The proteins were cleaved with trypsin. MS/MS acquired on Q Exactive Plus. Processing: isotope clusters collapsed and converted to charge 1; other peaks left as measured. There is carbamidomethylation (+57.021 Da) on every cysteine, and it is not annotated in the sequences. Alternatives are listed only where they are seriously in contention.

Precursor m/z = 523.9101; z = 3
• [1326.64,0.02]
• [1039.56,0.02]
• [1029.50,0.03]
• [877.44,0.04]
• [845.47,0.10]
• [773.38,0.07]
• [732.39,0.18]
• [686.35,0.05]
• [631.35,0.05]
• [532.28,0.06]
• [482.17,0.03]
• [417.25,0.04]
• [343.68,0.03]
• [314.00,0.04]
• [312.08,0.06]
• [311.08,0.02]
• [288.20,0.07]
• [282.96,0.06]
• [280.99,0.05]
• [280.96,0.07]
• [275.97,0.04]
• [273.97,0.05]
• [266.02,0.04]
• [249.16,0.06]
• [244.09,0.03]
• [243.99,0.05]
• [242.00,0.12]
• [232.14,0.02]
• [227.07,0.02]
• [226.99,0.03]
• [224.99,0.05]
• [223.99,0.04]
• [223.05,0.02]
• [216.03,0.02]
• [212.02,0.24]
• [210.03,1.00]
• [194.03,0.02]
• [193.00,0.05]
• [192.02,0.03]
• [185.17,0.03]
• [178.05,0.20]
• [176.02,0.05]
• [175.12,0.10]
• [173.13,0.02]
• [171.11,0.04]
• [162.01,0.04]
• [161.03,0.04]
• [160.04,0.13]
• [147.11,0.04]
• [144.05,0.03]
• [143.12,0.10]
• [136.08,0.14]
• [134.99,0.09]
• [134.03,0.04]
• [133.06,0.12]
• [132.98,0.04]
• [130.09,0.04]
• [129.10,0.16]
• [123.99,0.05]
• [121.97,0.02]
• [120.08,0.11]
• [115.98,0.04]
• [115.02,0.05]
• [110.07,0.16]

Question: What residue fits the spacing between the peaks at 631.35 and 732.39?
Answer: The interval measures 101.04 and matches threonine (T), residue mass 101.05.

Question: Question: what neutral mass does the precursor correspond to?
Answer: The calculation (m/z − 1.00728) × 3 returns 1568.708 Da.

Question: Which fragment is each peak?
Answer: 732.39 [y6]; 110.07 [immonium H]; 845.47 [y7]; 175.12 [y1]; 288.20 [y2]; 532.28 [y4]; 631.35 [y5]; 417.25 [y3]; 244.09 [b2]; 227.07 [b2-NH3]; 1326.64 [y12]; 1039.56 [y9]

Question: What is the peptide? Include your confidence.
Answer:
- DQDGDGHITVDELR (prob. 0.99)